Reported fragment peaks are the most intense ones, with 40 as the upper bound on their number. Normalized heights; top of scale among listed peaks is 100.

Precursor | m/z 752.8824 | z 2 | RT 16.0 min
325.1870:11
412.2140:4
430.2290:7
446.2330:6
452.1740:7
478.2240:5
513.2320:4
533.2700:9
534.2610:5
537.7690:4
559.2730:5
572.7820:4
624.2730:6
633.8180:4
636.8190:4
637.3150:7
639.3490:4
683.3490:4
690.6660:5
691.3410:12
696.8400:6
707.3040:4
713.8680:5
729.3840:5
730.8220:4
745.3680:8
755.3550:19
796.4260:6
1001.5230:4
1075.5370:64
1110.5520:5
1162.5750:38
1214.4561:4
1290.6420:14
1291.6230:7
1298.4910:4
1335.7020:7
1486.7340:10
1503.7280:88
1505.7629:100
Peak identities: 325.1870 (b3-H2O) | 412.2140 (b4-H2O) | 430.2290 (b4) | 446.2330 (y4) | 533.2700 (y5) | 572.7820 (y12-H2O++) | 636.8190 (y13-H2O++) | 637.3150 (y13-NH3++) | 683.3490 (b7-H2O) | 691.3410 (y7) | 796.4260 (b8-H2O) | 1075.5370 (y11) | 1162.5750 (y12) | 1290.6420 (y13)
Sequence: LTQSPSSLSASVGDR [highly likely, 90%]
Modifications: none | Precursor mass error: -1.8 ppm | Intensity explained: 37% | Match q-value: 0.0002 | Peptide ends: one end was not made by the enzyme

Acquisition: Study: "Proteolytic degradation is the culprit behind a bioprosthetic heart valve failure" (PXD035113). Sample from Homo sapiens. The proteins underwent trypsin digestion. Measured on maXis.